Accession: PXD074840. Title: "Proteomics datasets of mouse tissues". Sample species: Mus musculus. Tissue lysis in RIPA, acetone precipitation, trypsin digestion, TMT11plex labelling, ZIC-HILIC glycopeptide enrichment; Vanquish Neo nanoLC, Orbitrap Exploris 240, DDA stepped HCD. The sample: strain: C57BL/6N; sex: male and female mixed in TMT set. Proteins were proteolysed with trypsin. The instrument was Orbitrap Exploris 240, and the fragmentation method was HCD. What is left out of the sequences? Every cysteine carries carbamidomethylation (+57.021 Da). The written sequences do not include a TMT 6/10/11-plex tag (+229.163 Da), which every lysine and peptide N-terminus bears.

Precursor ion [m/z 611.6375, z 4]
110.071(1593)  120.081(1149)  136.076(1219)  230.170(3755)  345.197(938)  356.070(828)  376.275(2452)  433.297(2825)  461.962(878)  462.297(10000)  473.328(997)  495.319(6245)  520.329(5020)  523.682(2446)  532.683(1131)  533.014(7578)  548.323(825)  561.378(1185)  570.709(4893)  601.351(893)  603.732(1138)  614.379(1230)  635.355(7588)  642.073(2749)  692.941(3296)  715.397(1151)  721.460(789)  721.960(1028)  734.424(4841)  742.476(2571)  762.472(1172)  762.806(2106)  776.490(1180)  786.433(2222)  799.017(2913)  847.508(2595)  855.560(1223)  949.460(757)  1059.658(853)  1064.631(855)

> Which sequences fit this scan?
DKPLKDVIIVDSGK
Match probability: 0.99

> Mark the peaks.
{"y(1)+": 376.275, "y(2)+": 433.297, "y(3)+": 520.329, "y(4)+": 635.355, "y(5)+": 734.424, "y(6)+": 847.508, "y(8)+": 1059.658, "b(1)+": 345.197, "b(6)++": 692.941, "b(6)+++": 462.297, "b(7)++": 742.476, "b(7)+++": 495.319, "b(8)++": 799.017, "b(8)+++": 533.014, "b(9)++": 855.560, "b(9)+++": 570.709, "b(10)+++": 603.732, "b(11)+++": 642.073, "whole tag": 230.170}

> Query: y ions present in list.
y1, y2, y3, y4, y5, y6 and y8.

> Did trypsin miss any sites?
The sequence shows 1: after K5.

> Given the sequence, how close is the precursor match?
Error in ppm: -1.0 (calculated m/z 611.6381).

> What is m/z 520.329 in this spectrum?
The peak at m/z 520.329 is the ion y(3)+, which here means the last 3 residues (SGK), charge 1+.